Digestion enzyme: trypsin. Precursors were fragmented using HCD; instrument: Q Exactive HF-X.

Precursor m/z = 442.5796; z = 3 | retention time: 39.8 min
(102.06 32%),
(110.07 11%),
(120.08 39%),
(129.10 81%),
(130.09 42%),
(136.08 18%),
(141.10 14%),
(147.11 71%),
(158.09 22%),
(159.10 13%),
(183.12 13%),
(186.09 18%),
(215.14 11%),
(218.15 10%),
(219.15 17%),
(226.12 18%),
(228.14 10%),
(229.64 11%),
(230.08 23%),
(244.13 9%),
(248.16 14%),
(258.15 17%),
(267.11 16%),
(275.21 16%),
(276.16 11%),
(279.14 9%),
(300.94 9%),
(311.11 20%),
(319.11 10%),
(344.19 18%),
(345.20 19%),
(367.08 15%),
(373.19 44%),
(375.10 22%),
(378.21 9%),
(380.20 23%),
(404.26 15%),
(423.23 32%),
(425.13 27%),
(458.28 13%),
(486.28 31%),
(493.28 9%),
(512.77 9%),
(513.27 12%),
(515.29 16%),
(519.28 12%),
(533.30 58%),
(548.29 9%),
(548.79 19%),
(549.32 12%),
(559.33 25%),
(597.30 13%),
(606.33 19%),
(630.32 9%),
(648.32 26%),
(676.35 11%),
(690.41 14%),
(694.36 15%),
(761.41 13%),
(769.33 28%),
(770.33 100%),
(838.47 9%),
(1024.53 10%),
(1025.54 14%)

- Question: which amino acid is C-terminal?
  Lysine [K].

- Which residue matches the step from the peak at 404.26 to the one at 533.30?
  Measured gap 129.04 versus residue mass 129.04: a match to glutamate (E).

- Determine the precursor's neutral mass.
  Taking the proton mass 1.00728 off the m/z and then multiplying by 3 gives 1324.717 Da.

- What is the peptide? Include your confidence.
  EHIINSVEGSLK
Est. probability: 99%

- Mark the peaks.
  147.11 = y1, 404.26 = y4, 533.30 = y5, 267.11 = b2, 380.20 = b3, 493.28 = b4, 694.36 = b6, 129.10 = y1-H2O, 130.09 = y1-NH3, 515.29 = y5-H2O, 258.15 = y5-H2O²⁺, 676.35 = b6-H2O, 102.06 = a1, 110.07 = H immonium

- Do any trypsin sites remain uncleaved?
  It has none.

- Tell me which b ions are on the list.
  b2, b3, b4 and b6.